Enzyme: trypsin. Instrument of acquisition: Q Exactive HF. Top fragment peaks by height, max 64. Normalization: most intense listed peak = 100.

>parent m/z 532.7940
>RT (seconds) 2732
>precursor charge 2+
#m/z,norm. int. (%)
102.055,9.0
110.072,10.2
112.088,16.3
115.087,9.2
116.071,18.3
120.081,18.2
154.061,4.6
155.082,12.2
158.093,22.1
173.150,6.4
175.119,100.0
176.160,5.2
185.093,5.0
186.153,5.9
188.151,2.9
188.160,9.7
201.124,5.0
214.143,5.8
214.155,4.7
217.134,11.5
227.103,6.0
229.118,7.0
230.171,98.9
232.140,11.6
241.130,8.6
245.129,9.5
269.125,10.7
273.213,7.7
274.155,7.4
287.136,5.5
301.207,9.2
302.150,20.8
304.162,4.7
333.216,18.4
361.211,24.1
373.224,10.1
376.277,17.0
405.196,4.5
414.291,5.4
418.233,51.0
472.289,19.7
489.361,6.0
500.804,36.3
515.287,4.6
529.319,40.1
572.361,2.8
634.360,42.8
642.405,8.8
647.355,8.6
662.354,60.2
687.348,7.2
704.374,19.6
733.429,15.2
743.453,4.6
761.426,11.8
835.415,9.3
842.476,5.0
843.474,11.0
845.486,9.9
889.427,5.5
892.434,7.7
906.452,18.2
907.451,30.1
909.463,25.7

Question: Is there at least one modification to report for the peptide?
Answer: Yes, it has a TMT 6/10/11-plex tag on the N-terminus.

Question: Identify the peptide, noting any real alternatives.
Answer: [+229.1629]-MGPFVER, probability 0.99

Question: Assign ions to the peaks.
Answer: imm E = 102.055; imm R-NH3 = 112.088; imm F = 120.081; y_1-NH3 = 158.093; y_1 = 175.119; intact tag = 230.171; y_2-NH3 = 287.136; int. GPF = 302.150; y_2 = 304.162; a_1 = 333.216; b_1 = 361.211; b_2 = 418.233; b_3 = 515.287; a_4 = 634.360; y_5 = 647.355; b_4 = 662.354; y_6-NH3 = 687.348; y_6 = 704.374; a_5 = 733.429; b_5 = 761.426

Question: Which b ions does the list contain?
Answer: b1, b2, b3, b4 and b5.

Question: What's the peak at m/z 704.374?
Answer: m/z 704.374 corresponds to y_6, i.e. the last 6 residues (GPFVER), charge 1+.